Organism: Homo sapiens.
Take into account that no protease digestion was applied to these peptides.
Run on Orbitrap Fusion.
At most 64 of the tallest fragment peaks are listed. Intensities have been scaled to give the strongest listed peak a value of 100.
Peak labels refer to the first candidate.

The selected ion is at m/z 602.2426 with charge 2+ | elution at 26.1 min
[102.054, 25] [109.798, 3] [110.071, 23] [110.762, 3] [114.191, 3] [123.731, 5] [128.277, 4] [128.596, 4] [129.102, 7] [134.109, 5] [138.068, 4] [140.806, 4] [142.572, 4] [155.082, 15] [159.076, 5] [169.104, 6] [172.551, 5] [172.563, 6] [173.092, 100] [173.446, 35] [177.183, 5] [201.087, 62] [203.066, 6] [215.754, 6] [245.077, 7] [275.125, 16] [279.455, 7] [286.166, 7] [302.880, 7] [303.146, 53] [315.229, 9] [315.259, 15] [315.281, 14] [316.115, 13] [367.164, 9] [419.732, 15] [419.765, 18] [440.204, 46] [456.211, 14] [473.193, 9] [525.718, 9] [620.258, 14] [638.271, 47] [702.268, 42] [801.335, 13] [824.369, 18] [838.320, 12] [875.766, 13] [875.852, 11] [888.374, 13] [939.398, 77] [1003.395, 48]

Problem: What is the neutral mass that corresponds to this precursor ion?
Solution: 1202.471 Da, the result of (m/z minus 1.00728) times 2.

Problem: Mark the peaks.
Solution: 173.092 a2; 939.398 y8-CH4SO; 201.087 b2; 303.146 y2; 1003.395 y8; 638.271 y5-CH4SO; 440.204 y3; 702.268 y5; 102.054 immonium E; 110.071 immonium H; 824.369 y7-CH4SO; 275.125 internal HH; 316.115 b3; 801.335 y6; 888.374 y7; 245.077 internal ED; 203.066 internal DS

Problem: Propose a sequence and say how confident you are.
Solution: AEDSVM[+15.9949]DHHF
Chance of being right: 99%
Close rivals: n/a

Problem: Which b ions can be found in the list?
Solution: b2 and b3.

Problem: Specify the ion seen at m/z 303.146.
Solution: m/z 303.146 represents y2, namely the last 2 residues (HF), charge 1+.